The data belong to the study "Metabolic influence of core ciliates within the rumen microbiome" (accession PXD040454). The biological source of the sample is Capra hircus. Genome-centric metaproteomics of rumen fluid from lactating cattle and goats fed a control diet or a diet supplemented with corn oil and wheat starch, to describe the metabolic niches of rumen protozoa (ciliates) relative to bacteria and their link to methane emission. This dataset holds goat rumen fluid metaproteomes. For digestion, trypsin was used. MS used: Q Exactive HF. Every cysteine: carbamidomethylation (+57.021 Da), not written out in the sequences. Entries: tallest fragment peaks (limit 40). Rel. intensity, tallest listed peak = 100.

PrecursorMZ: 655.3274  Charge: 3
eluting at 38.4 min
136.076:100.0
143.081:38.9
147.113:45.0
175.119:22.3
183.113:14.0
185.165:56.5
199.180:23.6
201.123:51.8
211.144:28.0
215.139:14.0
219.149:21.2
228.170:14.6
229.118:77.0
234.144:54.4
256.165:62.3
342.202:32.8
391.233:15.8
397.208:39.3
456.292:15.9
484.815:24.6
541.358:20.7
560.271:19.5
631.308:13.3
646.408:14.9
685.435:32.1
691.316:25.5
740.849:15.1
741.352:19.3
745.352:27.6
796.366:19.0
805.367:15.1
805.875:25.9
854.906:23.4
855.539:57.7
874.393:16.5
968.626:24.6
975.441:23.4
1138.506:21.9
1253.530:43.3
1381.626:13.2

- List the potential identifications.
  AALVEVKDYTENAYYSK (very strong)

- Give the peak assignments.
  {"y1 +K": 147.113, "y2 +S": 234.144, "y3 +Y": 397.208, "y4 +Y": 560.271, "y5 +A": 631.308, "y6 +N": 745.352, "y7 +E": 874.393, "y8 +T": 975.441, "y9 +Y": 1138.506, "y10 +D": 1253.530, "y11 +K": 1381.626, "y11++": 691.316, "y12++ +V": 740.849, "y13++ +E": 805.367, "y14++ +V": 854.906, "b2 +AA": 143.081, "b3 +L": 256.165, "y13-H2O++": 796.366, "a3": 228.170, "internal VE-CO": 201.123, "internal VE": 229.118, "internal LVE": 342.202, "immonium Y": 136.076, "y12++ isotope": 741.352, "y13++ isotope": 805.875}